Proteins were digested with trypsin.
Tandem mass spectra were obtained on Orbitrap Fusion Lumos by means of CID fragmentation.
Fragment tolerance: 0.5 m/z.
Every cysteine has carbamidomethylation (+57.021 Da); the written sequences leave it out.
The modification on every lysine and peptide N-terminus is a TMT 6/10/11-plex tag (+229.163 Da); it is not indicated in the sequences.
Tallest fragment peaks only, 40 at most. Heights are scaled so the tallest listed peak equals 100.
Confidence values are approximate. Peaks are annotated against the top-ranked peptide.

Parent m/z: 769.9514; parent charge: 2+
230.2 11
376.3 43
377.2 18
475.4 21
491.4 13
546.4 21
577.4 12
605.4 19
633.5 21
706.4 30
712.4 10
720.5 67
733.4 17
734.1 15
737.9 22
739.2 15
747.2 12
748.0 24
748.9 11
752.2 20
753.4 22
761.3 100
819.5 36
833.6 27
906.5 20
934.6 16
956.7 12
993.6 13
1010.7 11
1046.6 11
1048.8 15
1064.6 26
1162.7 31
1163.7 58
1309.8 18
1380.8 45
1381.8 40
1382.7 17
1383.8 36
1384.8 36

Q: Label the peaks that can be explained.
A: y1 = 376.3 | y2 = 475.4 | b2 = 491.4 | y3 = 546.4 | a3 = 577.4 | b3 = 605.4 | y4 = 633.5 | b4 = 706.4 | y5 = 720.5 | p-H2O 2+ = 761.3 | b5 = 819.5 | y6 = 833.6 | b6 = 906.5 | y7 = 934.6 | b7 = 993.6 | b8-H2O = 1046.6 | y8 = 1048.8 | b8 = 1064.6 | y9 = 1162.7 | b9 = 1163.7

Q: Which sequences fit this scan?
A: FNNTISSAVK
Chance of being right: 0.99
Other contenders: n/a

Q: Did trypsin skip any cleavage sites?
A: No site was missed.

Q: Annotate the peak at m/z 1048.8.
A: m/z 1048.8 is due to y8, that is, the last 8 residues (NTISSAVK), charge 1+.